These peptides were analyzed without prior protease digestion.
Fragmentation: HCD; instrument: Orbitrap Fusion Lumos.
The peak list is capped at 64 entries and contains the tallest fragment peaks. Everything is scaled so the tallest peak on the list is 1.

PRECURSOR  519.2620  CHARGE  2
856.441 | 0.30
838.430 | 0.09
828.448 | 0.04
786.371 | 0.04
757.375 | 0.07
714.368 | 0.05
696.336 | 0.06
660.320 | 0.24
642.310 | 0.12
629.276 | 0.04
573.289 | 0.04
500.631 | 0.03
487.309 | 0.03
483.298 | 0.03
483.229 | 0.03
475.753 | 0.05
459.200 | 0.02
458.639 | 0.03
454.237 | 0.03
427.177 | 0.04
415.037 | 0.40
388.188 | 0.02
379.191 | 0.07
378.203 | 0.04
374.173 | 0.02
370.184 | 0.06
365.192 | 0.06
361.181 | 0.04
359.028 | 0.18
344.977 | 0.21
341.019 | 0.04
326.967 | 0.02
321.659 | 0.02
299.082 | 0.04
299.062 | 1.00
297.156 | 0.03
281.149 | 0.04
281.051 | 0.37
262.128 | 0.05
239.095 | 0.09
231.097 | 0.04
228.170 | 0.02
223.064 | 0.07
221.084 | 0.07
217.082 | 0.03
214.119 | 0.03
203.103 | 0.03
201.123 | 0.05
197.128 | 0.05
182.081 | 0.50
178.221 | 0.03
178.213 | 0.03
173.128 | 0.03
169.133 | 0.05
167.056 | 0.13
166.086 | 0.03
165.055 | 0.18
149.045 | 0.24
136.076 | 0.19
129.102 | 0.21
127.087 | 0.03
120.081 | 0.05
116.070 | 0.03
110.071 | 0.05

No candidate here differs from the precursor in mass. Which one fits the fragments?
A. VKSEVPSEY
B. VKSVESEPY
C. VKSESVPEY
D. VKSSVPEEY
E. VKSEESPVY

The answer is E. b and y ions matched: 3 for A, 3 for B, 3 for C, 3 for D and 9 for E.

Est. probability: 0.99
Ions assigned: {"182.081": "y1 +Y", "281.149": "y2 +V", "378.203": "y3 +P", "228.170": "b2 +VK", "573.289": "b5 +SEE", "660.320": "b6 +S", "757.375": "b7 +P", "379.191": "b7²⁺", "856.441": "b8 +V", "642.310": "b6-H2O", "321.659": "b6-H2O²⁺", "370.184": "b7-H2O²⁺", "838.430": "b8-H2O", "828.448": "a8", "136.076": "imm. Y"}